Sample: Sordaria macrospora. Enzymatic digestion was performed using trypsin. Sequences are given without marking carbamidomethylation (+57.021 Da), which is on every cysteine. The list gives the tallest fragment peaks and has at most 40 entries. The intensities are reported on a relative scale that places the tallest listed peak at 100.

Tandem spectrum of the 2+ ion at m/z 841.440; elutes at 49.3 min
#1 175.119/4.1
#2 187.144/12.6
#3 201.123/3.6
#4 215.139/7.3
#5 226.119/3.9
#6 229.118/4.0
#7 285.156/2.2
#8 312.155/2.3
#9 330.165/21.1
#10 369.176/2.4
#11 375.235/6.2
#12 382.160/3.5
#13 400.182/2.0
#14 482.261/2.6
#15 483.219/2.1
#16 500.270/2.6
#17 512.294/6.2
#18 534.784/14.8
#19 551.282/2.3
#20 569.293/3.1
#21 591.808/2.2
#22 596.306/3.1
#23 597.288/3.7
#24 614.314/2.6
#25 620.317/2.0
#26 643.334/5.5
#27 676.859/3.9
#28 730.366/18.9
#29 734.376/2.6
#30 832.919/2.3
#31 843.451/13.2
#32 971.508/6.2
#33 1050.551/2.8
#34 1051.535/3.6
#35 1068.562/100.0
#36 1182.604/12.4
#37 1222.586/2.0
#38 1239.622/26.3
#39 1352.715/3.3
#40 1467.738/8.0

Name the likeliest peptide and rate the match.
TLDLGNPQLSMHSIR
Posterior probability: 99%

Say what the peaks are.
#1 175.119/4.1 y1
#2 187.144/12.6 a2
#3 201.123/3.6 int. LS
#4 215.139/7.3 b2
#5 226.119/3.9 int. PQ
#6 229.118/4.0 int. LD
#7 285.156/2.2 int. LGN
#8 312.155/2.3 b3-H2O
#9 330.165/21.1 b3
#10 369.176/2.4 ?
#11 375.235/6.2 y3
#12 382.160/3.5 ?
#13 400.182/2.0 int. DLGN
#14 482.261/2.6 b5-H2O
#15 483.219/2.1 ?
#16 500.270/2.6 b5
#17 512.294/6.2 y4
#18 534.784/14.8 y9++
#19 551.282/2.3 ?
#20 569.293/3.1 ?
#21 591.808/2.2 y10++
#22 596.306/3.1 b6-H2O
#23 597.288/3.7 b6-NH3
#24 614.314/2.6 b6
#25 620.317/2.0 y11++
#26 643.334/5.5 y5
#27 676.859/3.9 y12++
#28 730.366/18.9 y6
#29 734.376/2.6 y13++
#30 832.919/2.3 prec-NH3++
#31 843.451/13.2 y7
#32 971.508/6.2 y8
#33 1050.551/2.8 y9-H2O
#34 1051.535/3.6 y9-NH3
#35 1068.562/100.0 y9
#36 1182.604/12.4 y10
#37 1222.586/2.0 ?
#38 1239.622/26.3 y11
#39 1352.715/3.3 y12
#40 1467.738/8.0 y13

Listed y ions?
y1, y3, y4, y5, y6, y7, y8, y9, y10, y11, y12 and y13.